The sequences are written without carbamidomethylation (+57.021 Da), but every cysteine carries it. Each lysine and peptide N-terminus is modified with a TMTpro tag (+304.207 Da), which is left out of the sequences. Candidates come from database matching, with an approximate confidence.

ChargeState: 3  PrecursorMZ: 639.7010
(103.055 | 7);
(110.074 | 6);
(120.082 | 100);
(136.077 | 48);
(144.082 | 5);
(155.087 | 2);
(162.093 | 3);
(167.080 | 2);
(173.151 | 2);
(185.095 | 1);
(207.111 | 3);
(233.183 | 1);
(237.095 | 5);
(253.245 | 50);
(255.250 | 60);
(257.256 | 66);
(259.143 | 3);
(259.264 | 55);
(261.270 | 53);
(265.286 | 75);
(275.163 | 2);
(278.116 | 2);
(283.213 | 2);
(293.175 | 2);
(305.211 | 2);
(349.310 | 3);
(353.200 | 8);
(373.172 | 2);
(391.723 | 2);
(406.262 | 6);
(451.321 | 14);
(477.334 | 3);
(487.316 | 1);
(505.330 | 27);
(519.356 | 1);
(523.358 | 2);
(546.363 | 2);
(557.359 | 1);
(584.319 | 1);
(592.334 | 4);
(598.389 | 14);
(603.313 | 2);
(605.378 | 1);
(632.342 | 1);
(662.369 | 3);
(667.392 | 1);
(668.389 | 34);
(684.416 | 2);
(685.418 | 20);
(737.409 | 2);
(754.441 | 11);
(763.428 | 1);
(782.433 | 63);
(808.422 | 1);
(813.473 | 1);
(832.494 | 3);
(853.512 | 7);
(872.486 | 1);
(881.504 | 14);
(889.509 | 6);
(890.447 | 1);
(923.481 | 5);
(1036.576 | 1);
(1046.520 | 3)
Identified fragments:
| m/z | ion |
|---|---|
| 451.32 | y(1) |
| 598.39 | y(2) |
| 685.42 | y(3) |
| 832.49 | y(4) |
| 889.51 | y(5) |
| 1036.58 | y(6) |
| 406.26 | b(1) |
| 505.33 | b(2) |
| 668.39 | b(3) |
| 782.43 | b(4) |
| 881.50 | b(5) |
| 872.49 | y(5)-17 |
| 487.32 | b(2)-18 |
| 477.33 | a(2) |
| 754.44 | a(4) |
| 853.51 | a(5) |
| 120.08 | imm(F) |
| 136.08 | imm(Y) |
Match: TVYNVFGFSFK (confidence 99%)
Elemental formula: C81[13C]14H139N15[15N]4O22
Calculated monoisotopic mass: 1916.0693 Da
Precursor error: +6.2 ppm
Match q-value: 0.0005
Source protein: threonine--tRNA ligase (Tars1, G3HIQ0)
Protein positions: 484-494
Order not fixed by the main ion series: none

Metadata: Species sampled: Cricetulus griseus. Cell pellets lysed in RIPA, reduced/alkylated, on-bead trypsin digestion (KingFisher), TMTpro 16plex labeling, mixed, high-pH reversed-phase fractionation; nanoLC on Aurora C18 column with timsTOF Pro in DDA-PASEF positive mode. Sample details: run type: fraction series; strain: CHO-K1 GS; material: cells; extract: tryptic peptides, high pH reversed-phase fraction; fraction: fraction 4. Peptides were generated by digestion with trypsin. Which instrument? timsTOF Pro.